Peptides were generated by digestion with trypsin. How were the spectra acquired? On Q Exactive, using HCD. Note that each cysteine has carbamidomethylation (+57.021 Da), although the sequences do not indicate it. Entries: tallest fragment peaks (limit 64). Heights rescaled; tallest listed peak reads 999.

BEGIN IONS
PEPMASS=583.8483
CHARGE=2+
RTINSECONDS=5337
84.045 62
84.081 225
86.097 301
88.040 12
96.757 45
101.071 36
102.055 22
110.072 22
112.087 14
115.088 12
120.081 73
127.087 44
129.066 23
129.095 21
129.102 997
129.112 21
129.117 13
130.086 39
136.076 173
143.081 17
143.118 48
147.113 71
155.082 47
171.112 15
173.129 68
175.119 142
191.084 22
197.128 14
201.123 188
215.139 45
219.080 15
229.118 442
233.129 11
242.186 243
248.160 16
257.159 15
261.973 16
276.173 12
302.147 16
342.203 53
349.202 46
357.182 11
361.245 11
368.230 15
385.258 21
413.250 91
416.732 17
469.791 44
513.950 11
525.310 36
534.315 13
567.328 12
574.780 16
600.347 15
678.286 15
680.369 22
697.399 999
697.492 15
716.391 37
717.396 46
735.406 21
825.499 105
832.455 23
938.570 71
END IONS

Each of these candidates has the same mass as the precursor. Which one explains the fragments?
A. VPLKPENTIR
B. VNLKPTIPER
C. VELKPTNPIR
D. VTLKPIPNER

It's C: VELKPTNPIR.

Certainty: 99%
Annotated peaks:
Imm-E-H2O 84.045
Imm-K-NH3 84.081
Imm-L/I 86.097
Imm-E 102.055
Imm-R-NH3 112.087
Imm-R 129.112
y1 175.119
a2 201.123
b2 229.118
int(LK) 242.186
b3 342.203
y6^2 349.202
y3-NH3 368.230
y3 385.258
y7^2 413.250
y8^2 469.791
y9-H2O^2 525.310
y9^2 534.315
y5 600.347
y6-NH3 680.369
y6 697.399
y7 825.499
y8 938.570